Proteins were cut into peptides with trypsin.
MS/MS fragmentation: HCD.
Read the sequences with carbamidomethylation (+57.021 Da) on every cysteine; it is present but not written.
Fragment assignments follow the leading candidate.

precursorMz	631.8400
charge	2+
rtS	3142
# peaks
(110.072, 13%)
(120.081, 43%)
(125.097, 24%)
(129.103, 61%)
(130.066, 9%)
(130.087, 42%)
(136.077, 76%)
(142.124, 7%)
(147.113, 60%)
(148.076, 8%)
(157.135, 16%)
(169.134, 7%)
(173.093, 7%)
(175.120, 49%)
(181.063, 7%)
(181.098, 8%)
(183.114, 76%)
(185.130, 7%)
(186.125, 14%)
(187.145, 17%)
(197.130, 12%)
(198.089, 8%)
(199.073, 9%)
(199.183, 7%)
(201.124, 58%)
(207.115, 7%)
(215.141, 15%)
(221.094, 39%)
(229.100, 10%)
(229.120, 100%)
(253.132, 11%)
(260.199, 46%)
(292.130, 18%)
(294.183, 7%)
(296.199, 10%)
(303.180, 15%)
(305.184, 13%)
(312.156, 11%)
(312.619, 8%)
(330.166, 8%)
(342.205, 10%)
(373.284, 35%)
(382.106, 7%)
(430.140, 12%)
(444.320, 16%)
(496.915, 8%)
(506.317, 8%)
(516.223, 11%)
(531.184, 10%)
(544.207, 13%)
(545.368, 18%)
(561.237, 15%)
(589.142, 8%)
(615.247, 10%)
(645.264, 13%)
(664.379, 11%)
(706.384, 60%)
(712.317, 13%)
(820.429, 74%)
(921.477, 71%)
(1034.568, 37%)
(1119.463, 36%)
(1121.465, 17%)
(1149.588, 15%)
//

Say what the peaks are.
147.113 y1 +K, 260.199 y2 +L, 373.284 y3 +I, 444.320 y4 +A, 545.368 y5 +T, 820.429 y7 +N(+0.98)C, 921.477 y8 +T, 1034.568 y9 +L, 1149.588 y10 +D, 229.120 b2 +LD, 342.205 b3 +L, 129.103 y1-H2O, 130.087 y1-NH3, 201.124 a2, 312.156 int. DLT-H2O, 330.166 int. DLT

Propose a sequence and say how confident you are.
  LDLTN(+0.98)CTAILK 0.99

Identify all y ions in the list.
y1, y2, y3, y4, y5, y7, y8, y9 and y10.

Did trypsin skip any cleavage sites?
There are none.

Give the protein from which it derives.
Kelch repeat and BTB domain-containing protein 6 (KBTBD6, Q86V97), residues 168 to 178; number of other genes with the same peptide: 1.

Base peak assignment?
m/z 229.120, ion b2, the first 2 residues (LD), charge 1+.